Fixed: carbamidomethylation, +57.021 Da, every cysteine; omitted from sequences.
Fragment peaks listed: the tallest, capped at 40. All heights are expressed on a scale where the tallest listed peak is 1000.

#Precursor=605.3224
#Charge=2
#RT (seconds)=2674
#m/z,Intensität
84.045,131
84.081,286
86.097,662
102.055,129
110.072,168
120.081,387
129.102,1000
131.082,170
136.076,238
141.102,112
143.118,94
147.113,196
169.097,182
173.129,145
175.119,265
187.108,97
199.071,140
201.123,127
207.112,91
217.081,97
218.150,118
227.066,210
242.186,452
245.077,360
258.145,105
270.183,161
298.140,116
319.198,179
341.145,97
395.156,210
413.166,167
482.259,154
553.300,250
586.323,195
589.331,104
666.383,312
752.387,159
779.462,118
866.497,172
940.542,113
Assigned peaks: 147.113 y1 +K, 218.150 y2 +A, 319.198 y3 +T, 482.259 y4 +Y, 553.300 y5 +A, 666.383 y6 +L, 779.462 y7 +I, 866.497 y8 +S, 245.077 b2 +ED, 129.102 y1-H2O, 201.123 y2-NH3, 227.066 b2-H2O, 413.166 b4-H2O, 102.055 a1, 217.081 a2, 169.097 int VS-H2O, 187.108 int VS, 84.045 imm(E-H2O), 84.081 imm(K-NH3), 86.097 imm(L/I), 136.076 imm(Y)
Potential peptides:
- EDVSILAYTAK 99%
Modifications: none; Chemical formula: C54H88N12O19; Calculated monoisotopic mass: 1208.6289 Da; Share of listed intensity explained: 61%; Cleavages seen: 9 of 10; Protein: Delta-aminolevulinic acid dehydratase (hemB, A0ABY6I9H6); Location: 193-203; Residues the ladder does not order: E1-D2

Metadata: Sample organism: Streptomyces peucetius subsp. caesius. Proteins were proteolysed with trypsin. Precursors were fragmented using HCD; instrument: Q Exactive HF.